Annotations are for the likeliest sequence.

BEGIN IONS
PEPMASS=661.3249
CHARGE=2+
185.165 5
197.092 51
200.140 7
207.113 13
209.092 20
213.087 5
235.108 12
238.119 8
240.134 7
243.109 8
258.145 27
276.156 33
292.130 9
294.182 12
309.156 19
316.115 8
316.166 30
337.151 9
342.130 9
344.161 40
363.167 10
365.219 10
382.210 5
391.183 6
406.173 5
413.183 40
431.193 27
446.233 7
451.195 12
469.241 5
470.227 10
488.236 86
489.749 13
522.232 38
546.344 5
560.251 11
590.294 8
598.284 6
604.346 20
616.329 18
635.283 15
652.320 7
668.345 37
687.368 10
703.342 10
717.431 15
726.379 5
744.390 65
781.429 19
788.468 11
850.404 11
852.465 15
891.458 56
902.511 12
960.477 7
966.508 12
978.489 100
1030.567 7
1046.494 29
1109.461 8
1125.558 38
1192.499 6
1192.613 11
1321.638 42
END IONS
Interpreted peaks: b6-H2O at 522.232 | y6 at 668.345 | b2-H2O at 209.092 | y6-CH4SO at 604.346 | y7 at 781.429 | y7-CH4SO at 717.431 | y8 at 852.465 | y9 at 966.508 | y9-CH4SO at 902.511 | y2 at 294.182 | b5-H2O at 451.195 | y8-CH4SO at 788.468 | y3 at 365.219 | b4-H2O at 337.151 | y11-CH4SO at 1030.567 | precursor-NH3^2 at 652.320
Best match: EPGANAIGM(+15.99)VAFK via the M+1 peak, probability 75%

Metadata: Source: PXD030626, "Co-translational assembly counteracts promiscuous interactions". In terms of species, the sample is from Saccharomyces cerevisiae. Conditions of this sample: material: affinity pull-down eluate. The proteins had been digested by trypsin. Instrument of acquisition: Orbitrap Fusion Lumos. Fragments with a clear isotope pattern were recalculated as singly charged ions.